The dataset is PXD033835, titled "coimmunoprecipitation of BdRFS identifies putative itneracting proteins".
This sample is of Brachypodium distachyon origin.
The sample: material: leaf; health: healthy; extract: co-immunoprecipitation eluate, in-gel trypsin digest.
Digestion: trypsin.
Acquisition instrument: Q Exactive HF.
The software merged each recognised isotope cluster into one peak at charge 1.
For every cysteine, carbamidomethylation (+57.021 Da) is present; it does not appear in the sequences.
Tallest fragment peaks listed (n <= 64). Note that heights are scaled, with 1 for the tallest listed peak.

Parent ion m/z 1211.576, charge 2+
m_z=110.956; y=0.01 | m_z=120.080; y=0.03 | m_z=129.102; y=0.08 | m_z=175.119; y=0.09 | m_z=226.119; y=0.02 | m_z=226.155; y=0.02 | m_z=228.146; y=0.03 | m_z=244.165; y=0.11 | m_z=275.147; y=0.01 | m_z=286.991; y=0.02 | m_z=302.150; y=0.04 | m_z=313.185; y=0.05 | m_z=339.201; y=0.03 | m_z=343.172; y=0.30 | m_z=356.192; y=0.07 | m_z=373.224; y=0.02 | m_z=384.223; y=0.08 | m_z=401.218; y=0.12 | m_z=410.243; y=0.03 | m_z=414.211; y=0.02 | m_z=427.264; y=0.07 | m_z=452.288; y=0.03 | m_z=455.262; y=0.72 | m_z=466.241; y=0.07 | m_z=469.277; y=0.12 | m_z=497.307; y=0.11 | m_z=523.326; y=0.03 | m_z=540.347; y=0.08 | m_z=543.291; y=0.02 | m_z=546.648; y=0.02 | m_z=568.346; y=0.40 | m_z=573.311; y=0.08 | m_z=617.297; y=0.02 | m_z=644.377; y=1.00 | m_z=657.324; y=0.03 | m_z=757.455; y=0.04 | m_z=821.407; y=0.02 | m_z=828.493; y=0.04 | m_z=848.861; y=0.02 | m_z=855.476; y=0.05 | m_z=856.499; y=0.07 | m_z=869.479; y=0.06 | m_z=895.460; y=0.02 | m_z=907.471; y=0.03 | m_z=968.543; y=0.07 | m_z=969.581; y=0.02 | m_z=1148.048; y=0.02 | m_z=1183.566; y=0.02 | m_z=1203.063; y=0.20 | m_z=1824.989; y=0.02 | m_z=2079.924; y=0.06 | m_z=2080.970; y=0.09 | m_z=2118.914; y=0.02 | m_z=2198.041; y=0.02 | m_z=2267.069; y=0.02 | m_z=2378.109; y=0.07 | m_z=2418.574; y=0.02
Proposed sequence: RADAATAYTVAQYNSPFEFSGR (prob. 0.90)
Elemental formula: C107H156N30O35; Calculated mass: 2421.1349 Da; Bond coverage: 6 of 21; From protein: Heme-binding protein 2 (LOC100845676, I1HD73); Order not fixed by the main ion series: R1-A2, A5-A7, Y8-E18, F19-G21
Assigned peaks:
175.119	y1
466.241	y4
228.146	b2
343.172	b3
414.211	b4
657.324	b7
302.150	y3-17
1203.063	precursor-17^2
120.080	imm F